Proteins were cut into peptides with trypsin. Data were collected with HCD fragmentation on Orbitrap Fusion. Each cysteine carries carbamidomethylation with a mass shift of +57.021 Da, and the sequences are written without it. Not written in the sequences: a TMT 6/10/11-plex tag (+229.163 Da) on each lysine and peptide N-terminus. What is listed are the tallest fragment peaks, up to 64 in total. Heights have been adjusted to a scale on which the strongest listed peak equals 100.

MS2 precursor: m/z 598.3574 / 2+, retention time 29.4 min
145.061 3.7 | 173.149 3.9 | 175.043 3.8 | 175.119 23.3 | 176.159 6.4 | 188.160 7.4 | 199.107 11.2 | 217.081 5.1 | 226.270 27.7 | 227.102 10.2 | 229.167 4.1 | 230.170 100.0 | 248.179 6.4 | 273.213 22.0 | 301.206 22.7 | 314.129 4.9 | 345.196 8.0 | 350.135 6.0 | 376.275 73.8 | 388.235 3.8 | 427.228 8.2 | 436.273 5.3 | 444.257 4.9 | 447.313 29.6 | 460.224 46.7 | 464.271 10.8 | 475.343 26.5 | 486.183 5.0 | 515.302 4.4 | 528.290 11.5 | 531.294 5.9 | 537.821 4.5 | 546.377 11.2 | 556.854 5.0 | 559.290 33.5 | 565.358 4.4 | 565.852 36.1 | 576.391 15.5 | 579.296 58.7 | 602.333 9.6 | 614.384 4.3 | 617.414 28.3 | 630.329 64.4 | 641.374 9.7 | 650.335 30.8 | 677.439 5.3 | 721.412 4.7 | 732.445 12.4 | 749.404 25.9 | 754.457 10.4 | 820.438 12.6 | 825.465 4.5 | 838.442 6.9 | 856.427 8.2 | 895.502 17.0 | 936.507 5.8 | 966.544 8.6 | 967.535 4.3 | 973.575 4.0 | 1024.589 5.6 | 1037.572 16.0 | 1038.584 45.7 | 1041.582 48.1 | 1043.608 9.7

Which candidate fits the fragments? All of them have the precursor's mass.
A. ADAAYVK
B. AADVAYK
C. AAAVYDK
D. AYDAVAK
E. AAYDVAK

Final answer: D, AYDAVAK.

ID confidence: 0.99
Fragment annotation:
  230.17 cleaved tag
  273.21 a1
  301.21 b1
  350.14 int YDA
  376.28 y1
  436.27 a2
  447.31 y2
  464.27 b2
  546.38 y3
  579.30 b3
  617.41 y4
  650.34 b4
  732.45 y5
  749.40 b5
  820.44 b6
  895.50 y6